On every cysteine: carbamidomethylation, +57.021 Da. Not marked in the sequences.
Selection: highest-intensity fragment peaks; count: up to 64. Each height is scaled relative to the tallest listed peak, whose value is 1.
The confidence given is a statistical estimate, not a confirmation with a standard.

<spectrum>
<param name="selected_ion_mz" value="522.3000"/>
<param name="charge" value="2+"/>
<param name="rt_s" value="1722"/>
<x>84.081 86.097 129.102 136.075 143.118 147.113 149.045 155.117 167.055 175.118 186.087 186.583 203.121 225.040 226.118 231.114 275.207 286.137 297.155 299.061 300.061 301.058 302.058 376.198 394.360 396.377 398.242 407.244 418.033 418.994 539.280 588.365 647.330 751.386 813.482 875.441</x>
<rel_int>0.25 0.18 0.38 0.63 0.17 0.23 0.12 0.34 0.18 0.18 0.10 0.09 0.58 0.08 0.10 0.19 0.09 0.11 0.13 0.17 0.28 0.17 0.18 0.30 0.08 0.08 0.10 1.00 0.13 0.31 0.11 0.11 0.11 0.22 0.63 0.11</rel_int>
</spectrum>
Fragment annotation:
407.24 y7^2+
813.48 y7
203.12 a2
129.10 y1-18
84.08 imm K-17
147.11 y1
751.39 b7-18
231.11 b2
86.10 imm L/I
297.16 PQA internal
539.28 PQALE internal
588.37 y5
398.24 y7-18^2+
226.12 PQ internal
275.21 y2
ID: VMPQALEKK
Estimated probability: 0.99
Modified residues: none
Calculated mass: 1042.5845 Da
Error: +0.9 ppm
Bond coverage: 4 of 8
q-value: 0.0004
Source protein: ATP-dependent RNA helicase DbpA (dbpA, A0ABN3ZFV8)
Residues: 34-42
Protein's organism: Bacillus atrophaeus
Precursor neutral mass: 1042.585 Da

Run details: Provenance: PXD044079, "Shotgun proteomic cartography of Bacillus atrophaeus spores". The sample material stems from Bacillus atrophaeus ATCC 9372. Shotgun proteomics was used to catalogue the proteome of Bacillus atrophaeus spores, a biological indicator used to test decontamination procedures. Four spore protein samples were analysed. Sample details: strain: ATCC 9372; material: spores; extract: SDS-PAGE single band, trypsin digest. Proteolytic enzyme: trypsin. The peptides were measured on Q Exactive HF.